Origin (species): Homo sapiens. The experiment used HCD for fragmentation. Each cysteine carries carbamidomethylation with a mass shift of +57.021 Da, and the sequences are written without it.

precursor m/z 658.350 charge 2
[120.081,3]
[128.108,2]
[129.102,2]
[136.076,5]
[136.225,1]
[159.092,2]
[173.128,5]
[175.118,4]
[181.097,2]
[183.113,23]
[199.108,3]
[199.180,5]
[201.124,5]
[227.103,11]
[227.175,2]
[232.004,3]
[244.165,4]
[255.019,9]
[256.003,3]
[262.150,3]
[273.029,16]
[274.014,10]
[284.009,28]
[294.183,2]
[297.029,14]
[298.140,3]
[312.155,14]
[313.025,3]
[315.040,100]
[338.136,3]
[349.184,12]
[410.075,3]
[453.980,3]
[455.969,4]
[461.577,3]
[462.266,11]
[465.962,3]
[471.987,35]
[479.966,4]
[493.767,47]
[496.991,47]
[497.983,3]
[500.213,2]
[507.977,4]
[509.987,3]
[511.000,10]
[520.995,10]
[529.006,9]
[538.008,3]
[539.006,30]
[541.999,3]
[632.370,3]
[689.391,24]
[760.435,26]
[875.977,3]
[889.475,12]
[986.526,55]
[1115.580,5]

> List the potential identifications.
VTEPEAGGLLSSR, probability 0.90

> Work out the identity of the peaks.
a2 = 173.128, y1 = 175.118, b2-H2O = 183.113, b2 = 201.124, y2 = 262.150, PEA internal = 298.140, b3-H2O = 312.155, y3 = 349.184, y4 = 462.266, y10++ = 493.767, y6 = 632.370, y7 = 689.391, y8 = 760.435, y9 = 889.475, y10 = 986.526, y11 = 1115.580

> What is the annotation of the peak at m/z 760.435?
The m/z 760.435 peak is y8, meaning the last 8 residues (AGGLLSSR), charge 1+.

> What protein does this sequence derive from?
Rho guanine nucleotide exchange factor 25 (ARHGEF25, Q86VW2), residues 363 to 375.

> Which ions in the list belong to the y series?
y1, y2, y3, y4, y6, y7, y8, y9, y10 and y11.